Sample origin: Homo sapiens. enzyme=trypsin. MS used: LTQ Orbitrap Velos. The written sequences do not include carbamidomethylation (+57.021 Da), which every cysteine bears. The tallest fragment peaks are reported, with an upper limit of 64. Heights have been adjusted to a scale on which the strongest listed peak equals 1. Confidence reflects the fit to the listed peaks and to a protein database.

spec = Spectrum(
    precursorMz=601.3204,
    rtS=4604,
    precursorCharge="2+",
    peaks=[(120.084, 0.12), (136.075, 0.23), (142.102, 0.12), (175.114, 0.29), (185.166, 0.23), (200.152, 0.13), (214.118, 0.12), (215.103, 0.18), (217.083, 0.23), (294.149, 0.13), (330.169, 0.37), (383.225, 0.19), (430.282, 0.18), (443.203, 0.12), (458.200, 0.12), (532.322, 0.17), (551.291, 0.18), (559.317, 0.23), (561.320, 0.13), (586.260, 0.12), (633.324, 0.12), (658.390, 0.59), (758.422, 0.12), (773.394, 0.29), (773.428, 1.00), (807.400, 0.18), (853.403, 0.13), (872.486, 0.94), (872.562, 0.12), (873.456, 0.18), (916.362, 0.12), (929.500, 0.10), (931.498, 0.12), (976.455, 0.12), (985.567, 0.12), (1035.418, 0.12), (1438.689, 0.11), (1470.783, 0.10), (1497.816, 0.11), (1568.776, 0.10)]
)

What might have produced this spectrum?
ESIVDVEGVVR
Probability correct: 0.99

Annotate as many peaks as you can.
773.428: y7; 872.486: y8; 658.390: y6; 330.169: b3; 217.083: b2; 559.317: y5; 215.103: internal VD; 430.282: y4; 985.567: y9

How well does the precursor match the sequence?
The calculated m/z comes out at 601.3248, for an error of -7.3 ppm.

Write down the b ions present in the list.
b2 and b3.